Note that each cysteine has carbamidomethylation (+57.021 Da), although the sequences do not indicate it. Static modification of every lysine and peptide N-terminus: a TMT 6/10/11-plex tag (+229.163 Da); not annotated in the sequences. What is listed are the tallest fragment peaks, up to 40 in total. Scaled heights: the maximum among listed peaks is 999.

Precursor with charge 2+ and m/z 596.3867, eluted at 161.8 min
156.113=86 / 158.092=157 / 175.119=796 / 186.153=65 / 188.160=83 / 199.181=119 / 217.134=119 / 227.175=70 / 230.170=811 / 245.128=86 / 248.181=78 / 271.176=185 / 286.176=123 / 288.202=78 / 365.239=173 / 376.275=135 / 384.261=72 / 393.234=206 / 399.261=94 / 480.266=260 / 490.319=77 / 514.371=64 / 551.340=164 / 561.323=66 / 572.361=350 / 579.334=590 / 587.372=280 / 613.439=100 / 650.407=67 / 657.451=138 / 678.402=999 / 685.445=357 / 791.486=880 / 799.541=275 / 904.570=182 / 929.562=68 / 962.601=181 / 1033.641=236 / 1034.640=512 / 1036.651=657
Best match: YSVVLLLR
Confidence: confident
Modifications: only the fixed ones | Theoretical neutral mass: 1190.7590 Da | Precursor error: -0.1 ppm | Protein: Albumin (ALB, P02768) | Protein positions: 365-372 | Species: Homo sapiens | Precursor neutral mass: 1190.759 Da | Cleavage: one end was not made by the enzyme | Order not fixed by the main ion series: none
Fragment ions:
mz,ion
678.402,b(4)
791.486,b(5)
230.170,tag ion
175.119,y(1)
579.334,b(3)
799.541,y(7)
480.266,b(2)
393.234,b(1)
271.176,y(2)-NH3
904.570,b(6)
365.239,a(1)
551.340,a(3)
158.092,y(1)-NH3
286.176,SVV internal
199.181,LL-CO internal
613.439,y(5)
399.261,SVVL internal
288.202,y(2)
384.261,y(3)-NH3
227.175,LL internal
650.407,a(4)
561.323,b(3)-H2O
514.371,y(4)

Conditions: The sample comes from Homo sapiens. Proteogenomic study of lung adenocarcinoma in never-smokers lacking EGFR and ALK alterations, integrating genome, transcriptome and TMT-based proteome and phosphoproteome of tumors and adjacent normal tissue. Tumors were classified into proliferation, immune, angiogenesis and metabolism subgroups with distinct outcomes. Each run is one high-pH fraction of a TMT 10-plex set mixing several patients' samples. Recorded for this sample: material: lung tissue; clinical group: never-smoker lung adenocarcinoma without EGFR or ALK alteration; extract: tryptic peptides, high-pH reversed-phase fraction, global proteome; fraction: 4. Cleaved with trypsin. The mass spectrometer used was Q Exactive, with HCD as the fragmentation method.